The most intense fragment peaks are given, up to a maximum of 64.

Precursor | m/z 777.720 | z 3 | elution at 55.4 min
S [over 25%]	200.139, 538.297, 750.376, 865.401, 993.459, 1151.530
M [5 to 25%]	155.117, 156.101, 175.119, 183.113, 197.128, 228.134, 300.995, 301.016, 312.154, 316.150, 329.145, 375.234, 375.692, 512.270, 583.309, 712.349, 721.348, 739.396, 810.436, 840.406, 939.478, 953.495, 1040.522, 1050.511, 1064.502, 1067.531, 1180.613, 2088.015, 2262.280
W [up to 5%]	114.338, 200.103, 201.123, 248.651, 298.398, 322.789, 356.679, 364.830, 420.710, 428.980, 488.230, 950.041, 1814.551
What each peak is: y1 +R (175.119), y3 +SI (375.234), y4 +Y (538.297), y6 +PD (750.376), y6^2 (375.692), y7 +D (865.401), y8 +Q (993.459), y9 +A (1064.502), y10 +S (1151.530), b2 +NL (228.134), b6 (739.396), b7 +A (810.436), b8 +E (939.478), b9 +Q (1067.531), b10 +I (1180.613), y8-H2O^2 (488.230), b9-NH3 (1050.511), a2 (200.139), internal-IS-H2O (183.113), internal-PV (197.128), internal-AQ (200.103), internal-IS (201.123), internal-PVD (312.154), internal-DK(lac) (316.150), internal-AEQ (329.145), internal-PVDK(lac) (512.270), internal-PVDK(lac)A (583.309), internal-PVDK(lac)AE (712.349)
Candidate: NLPVDK(lac)AEQISAQDPDYSIR (good)
Calculated monoisotopic mass: 2330.1390 Da
Intensity explained: 79%
Observed mass: 2330.138 Da
Residues whose order the peaks leave open: N1-L2, P3-K6, P15-D16, S18-I19

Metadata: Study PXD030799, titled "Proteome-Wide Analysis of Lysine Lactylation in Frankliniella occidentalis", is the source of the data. The specimen is from Frankliniella sp. BIOUG14947-G11. Recorded for this sample: material: whole insect; extract: anti-lactyllysine immunoaffinity enrichment. Peptides were produced with trypsin as the protease. Spectra were acquired by HCD fragmentation; the instrument was Q Exactive HF.